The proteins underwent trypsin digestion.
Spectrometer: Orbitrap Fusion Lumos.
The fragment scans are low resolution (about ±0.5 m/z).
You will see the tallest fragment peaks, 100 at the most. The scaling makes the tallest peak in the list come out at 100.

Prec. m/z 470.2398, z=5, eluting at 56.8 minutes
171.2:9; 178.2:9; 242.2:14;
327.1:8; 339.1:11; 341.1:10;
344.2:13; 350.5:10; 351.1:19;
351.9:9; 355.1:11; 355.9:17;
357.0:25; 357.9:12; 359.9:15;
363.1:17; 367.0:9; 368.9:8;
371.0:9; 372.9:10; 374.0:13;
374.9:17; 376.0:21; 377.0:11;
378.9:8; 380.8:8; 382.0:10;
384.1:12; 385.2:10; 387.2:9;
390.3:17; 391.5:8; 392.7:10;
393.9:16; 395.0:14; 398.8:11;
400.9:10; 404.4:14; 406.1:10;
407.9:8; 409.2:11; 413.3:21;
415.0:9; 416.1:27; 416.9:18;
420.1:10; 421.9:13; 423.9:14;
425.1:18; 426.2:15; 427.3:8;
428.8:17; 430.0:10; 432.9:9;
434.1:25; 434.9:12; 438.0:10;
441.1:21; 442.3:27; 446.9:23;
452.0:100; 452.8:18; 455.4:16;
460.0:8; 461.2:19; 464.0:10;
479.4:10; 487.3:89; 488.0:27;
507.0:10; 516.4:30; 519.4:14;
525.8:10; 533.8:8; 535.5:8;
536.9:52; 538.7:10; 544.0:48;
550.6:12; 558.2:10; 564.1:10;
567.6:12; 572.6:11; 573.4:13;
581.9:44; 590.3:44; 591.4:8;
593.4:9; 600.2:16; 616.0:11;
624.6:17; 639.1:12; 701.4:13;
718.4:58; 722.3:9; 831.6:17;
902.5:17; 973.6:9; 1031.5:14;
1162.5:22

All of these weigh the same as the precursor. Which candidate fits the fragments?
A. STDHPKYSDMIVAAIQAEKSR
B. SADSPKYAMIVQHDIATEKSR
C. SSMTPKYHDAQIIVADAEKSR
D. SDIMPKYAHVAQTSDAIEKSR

A, STDHPKYSDMIVAAIQAEKSR.

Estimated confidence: near certain
Labelled peaks:
  390.3 y3
  441.1 b4
  452.0 y8++
  487.3 y9++
  516.4 b9++
  519.4 y4
  536.9 y10++
  544.0 b15+++
  581.9 b10++
  590.3 y5
  591.4 y5 M+1
  593.4 y11++
  718.4 y6
  831.6 y7
  902.5 y8
  973.6 y9
  1031.5 b9
  1162.5 b10